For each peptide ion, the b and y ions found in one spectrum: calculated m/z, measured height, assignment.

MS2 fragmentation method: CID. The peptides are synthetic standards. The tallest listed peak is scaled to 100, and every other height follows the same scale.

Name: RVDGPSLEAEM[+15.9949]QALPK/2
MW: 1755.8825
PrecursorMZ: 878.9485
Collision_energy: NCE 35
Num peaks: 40
244.166 1 y2
256.177 1 b2
357.250 6 y3
371.204 48 b3
428.225 5 b4
428.287 5 y4
452.234 2 y8++
463.241 1 b9++
525.278 41 b5
527.762 1 b10++
556.345 2 y5
573.297 1 y10++
601.280 5 b11++
612.310 3 b6
665.309 8 b12++
665.340 8 y12++
700.827 27 b13++
703.381 8 y6
725.394 15 b7
751.364 2 y14++
757.369 9 b14++
800.898 2 y15++
805.896 4 b15++
832.423 4 y7
854.437 23 b8
903.460 9 y8
925.474 8 b9
1032.503 3 y9
1054.516 22 b10
1145.587 2 y10
1201.552 4 b11
1232.619 1 y11
1329.610 6 b12
1329.672 6 y12
1386.693 53 y13
1400.647 11 b13
1501.720 1 y14
1513.732 100 b14
1600.789 1 y15
1610.784 1 b15

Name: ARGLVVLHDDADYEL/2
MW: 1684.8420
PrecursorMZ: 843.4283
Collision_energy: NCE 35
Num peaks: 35
261.145 1 y2
285.167 1 b3
355.240 1 b7++
398.251 3 b4
423.769 4 b8++
424.208 4 y3
481.283 4 b9++
489.196 1 y8++
497.319 11 b5
538.796 10 b10++
539.235 10 y4
574.315 9 b11++
595.272 1 y10++
596.388 28 b6
610.272 1 y5
631.828 50 b12++
644.806 1 y11++
701.348 1 y12++
709.472 46 b7
713.360 58 b13++
725.299 1 y6
777.881 100 b14++
846.531 7 b8
961.558 15 b9
977.385 28 y8
1076.585 12 b10
1090.469 20 y9
1147.622 5 b11
1189.537 9 y10
1262.649 15 b12
1288.606 2 y11
1401.690 1 y12
1425.712 2 b13
1458.711 2 y13
1554.755 1 b14

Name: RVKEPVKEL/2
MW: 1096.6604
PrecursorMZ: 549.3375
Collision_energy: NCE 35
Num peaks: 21
256.177 1 b2
257.161 1 b4++
261.145 2 y2
293.184 1 y5++
305.687 1 b5++
355.221 7 b6++
384.272 8 b3
389.239 18 y3
419.269 100 b7++
471.287 1 y8++
483.790 79 b8++
488.308 1 y4
513.314 20 b4
585.361 13 y5
610.367 2 b5
709.436 53 b6
714.403 1 y6
837.531 22 b7
842.498 1 y7
941.567 1 y8
966.573 1 b8

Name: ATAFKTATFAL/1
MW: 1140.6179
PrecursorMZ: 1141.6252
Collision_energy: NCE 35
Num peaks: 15
350.207 1 y3
391.198 4 b4
451.255 1 y4
519.293 9 b5
522.292 1 y5
620.340 27 b6
623.340 1 y6
691.377 19 b7
751.435 9 y7
792.425 25 b8
898.503 8 y8
939.493 100 b9
969.540 5 y9
1010.531 89 b10
1070.588 1 y10

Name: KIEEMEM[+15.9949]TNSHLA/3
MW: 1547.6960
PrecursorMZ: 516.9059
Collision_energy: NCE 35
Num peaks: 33
186.118 4 b3++
203.139 10 y2
214.119 4 y4++
242.186 22 b2
271.140 7 y5++
316.160 8 b5++
321.664 19 y6++
340.198 18 y3
371.229 72 b3
380.681 30 b6++
395.182 59 y7++
427.230 62 y4
454.199 87 b7++
459.703 50 y8++
500.271 74 b4
525.223 15 y9++
541.273 49 y5
561.744 59 b9++
589.744 43 y10++
605.260 36 b10++
631.312 100 b5
642.321 88 y6
654.266 51 y11++
673.789 40 b11++
710.808 99 y12++
730.331 94 b12++
760.355 97 b6
789.356 54 y7
907.390 11 b7
918.399 5 y8
1008.438 3 b8
1122.481 1 b9
1178.482 1 y10

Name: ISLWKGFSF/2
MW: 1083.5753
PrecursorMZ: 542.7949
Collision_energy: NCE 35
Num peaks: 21
166.086 28 y1
201.123 26 b2
253.118 21 y2
293.155 1 y5++
314.207 4 b3
343.205 1 b6++
386.195 1 y6++
400.187 2 y3
442.737 74 y7++
457.208 8 y4
460.255 59 b8++
486.253 13 y8++
500.287 14 b4
585.303 29 y5
628.382 7 b5
685.403 2 b6
771.382 85 y6
832.472 29 b7
884.466 100 y7
919.504 71 b8
971.499 31 y8

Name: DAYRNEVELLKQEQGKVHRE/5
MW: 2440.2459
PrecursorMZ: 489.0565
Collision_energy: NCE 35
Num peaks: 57
147.745 2 y3+++
148.060 2 y1
180.768 1 y4+++
187.071 4 b2
221.114 1 y3++
223.466 1 y5+++
270.648 1 y4++
285.159 1 y7+++
304.162 1 y2
328.174 1 y8+++
350.135 1 b3
363.206 1 y6++
370.860 1 y9+++
375.164 4 b6++
413.558 3 y10+++
424.698 7 b7++
427.236 2 y7++
441.220 3 y3
444.570 5 b11+++
451.253 9 y11+++
506.236 1 b4
530.270 1 b13+++
531.962 56 y13+++
540.289 3 y4
545.762 2 b9++
564.985 100 y14+++
572.957 1 b14+++
591.964 4 b15+++
602.304 13 b10++
619.834 5 y10++
620.279 4 b5
634.662 1 b16+++
646.013 3 y16+++
666.351 1 b11++
667.685 2 b17+++
668.384 2 y5
676.376 4 y11++
698.047 1 y17+++
713.371 1 b18+++
725.405 1 y6
730.381 1 b12++
749.321 3 b6
752.401 1 y18+++
765.405 1 b19+++
776.080 1 y19+++
797.439 1 y13++
848.390 1 b7
853.464 1 y7
887.442 1 b15++
911.495 1 y15++
951.489 1 b16++
977.432 1 b8
982.506 1 y8
1046.567 1 y17++
1090.516 1 b9
1203.600 1 b10
1351.744 1 y11

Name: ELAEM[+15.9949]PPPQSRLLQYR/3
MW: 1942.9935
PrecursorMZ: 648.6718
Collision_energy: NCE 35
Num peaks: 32
243.134 1 b2
290.166 1 y4++
314.171 1 b3
338.182 1 y2
346.708 1 y5++
424.759 1 y6++
443.214 1 b4
466.241 1 y3
468.275 1 y7++
532.304 1 y8++
579.325 1 y4
580.830 1 y9++
590.249 4 b5
626.803 1 b11++
629.357 4 y10++
677.883 100 y11++
683.345 1 b12++
687.302 1 b6
692.409 1 y5
751.401 10 y12++
784.355 1 b7
803.917 1 b14++
815.922 6 y13++
848.510 1 y6
851.441 11 y14++
885.448 1 b15++
935.542 1 y7
1009.466 1 b9
1063.601 1 y8
1096.498 1 b10
1160.653 1 y9
1478.767 1 b13